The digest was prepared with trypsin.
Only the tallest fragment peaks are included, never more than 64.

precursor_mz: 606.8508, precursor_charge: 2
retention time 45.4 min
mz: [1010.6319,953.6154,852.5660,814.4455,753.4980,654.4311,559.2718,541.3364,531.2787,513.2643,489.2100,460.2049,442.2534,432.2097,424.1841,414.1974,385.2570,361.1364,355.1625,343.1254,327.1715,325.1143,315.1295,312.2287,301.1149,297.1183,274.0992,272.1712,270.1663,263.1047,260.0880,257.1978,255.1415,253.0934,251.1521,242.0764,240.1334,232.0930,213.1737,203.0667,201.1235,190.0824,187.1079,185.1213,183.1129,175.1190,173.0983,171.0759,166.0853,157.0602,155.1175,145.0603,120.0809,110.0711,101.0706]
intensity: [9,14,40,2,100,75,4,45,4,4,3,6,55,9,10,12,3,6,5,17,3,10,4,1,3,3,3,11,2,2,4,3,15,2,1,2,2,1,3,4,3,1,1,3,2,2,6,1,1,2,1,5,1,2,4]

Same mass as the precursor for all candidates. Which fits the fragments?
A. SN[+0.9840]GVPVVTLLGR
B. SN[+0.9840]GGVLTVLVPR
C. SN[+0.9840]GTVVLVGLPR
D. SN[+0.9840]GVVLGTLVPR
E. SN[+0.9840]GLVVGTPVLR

C. The b and y ion matches total 5 for A, 6 for B, 13 for C, 6 for D and 5 for E.

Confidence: firm
Explained peaks: [(175.1190, "y1+"), (183.1129, "int TV-H2O"), (201.1235, "int TV"), (203.0667, "b2+"), (232.0930, "a3+"), (242.0764, "b3-H2O+"), (255.1415, "y2-NH3+"), (260.0880, "b3+"), (272.1712, "y2+"), (312.2287, "int VVL"), (343.1254, "b4-H2O+"), (361.1364, "b4+"), (385.2570, "y3+"), (432.2097, "a5+"), (460.2049, "b5+"), (531.2787, "a6+"), (559.2718, "b6+"), (654.4311, "y6+"), (753.4980, "y7+"), (852.5660, "y8+"), (953.6154, "y9+"), (1010.6319, "y10+")]